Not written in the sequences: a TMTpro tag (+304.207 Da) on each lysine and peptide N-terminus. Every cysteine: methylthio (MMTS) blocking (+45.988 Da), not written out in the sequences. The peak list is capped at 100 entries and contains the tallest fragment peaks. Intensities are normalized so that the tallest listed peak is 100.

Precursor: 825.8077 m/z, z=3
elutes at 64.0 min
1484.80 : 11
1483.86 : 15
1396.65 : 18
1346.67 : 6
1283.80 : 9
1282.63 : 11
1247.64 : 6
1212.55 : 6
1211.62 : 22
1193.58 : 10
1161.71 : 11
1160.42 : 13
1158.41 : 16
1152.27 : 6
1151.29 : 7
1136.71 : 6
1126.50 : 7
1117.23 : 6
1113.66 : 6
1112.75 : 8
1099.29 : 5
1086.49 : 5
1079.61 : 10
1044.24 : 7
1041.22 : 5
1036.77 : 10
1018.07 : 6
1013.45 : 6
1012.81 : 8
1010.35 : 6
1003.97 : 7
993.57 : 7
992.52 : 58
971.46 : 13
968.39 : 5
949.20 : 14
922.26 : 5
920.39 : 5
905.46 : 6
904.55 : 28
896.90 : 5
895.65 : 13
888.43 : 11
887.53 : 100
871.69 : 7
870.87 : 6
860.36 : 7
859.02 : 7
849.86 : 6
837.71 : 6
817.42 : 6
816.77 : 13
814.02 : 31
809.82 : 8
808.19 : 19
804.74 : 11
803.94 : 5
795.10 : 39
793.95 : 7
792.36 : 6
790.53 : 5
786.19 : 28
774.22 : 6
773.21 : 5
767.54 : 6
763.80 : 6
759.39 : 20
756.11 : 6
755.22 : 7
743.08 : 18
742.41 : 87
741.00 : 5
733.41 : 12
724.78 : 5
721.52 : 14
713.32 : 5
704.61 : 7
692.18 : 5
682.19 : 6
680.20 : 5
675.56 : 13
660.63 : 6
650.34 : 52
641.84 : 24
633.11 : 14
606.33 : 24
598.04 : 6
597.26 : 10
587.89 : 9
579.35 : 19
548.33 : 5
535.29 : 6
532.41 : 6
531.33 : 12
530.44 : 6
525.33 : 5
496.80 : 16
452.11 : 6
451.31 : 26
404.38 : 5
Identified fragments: 451.31 is y1, 452.11 is y1+i, 496.80 is y7^2, 531.33 is b2, 579.35 is y2, 597.26 is y9^2, 633.11 is y10^2 or b9-H2O^2, 641.84 is b9^2, 650.34 is y3, 721.52 is y4, 733.41 is b11-H2O^2, 742.41 is b11^2, 759.39 is b4, 795.10 is y13^2, 859.02 is y14^2, 887.53 is b5, 888.43 is b5+i, 895.65 is y6, 904.55 is b15-H2O^2, 949.20 is b16^2, 992.52 is y7, 993.57 is y7+i, 1012.81 is b17^2, 1079.61 is y8, 1112.75 is b7, 1113.66 is b7+i, 1193.58 is y9, 1211.62 is b8, 1212.55 is b8+i, 1282.63 is b9, 1283.80 is b9+i, 1396.65 is b10, 1483.86 is b11, 1484.80 is b11+i
Proposed sequence: LLEVQPQVANSPSSAAQK, probability 0.99
PTMs: only the fixed ones; Chemical formula: C96[13C]14H185N25[15N]4O34; Monoisotopic mass: 2474.3990 Da; Explained intensity: 57%; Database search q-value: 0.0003; Measured neutral mass: 2474.401 Da

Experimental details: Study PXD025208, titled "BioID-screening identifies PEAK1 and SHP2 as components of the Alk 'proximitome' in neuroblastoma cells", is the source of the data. Taxon: Homo sapiens. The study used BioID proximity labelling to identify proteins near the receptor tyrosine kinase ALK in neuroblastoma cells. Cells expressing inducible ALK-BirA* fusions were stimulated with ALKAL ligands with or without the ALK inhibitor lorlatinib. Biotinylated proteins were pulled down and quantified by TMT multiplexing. Recorded for this sample: strain: neuroblastoma cell line expressing inducible ALK-BirA*; material: cells; extract: streptavidin pull-down of biotinylated proteins. The peptides result from digestion with trypsin. Acquisition details: instrument Orbitrap Fusion Lumos, fragmentation CID. Fragment tolerance: 0.5 m/z.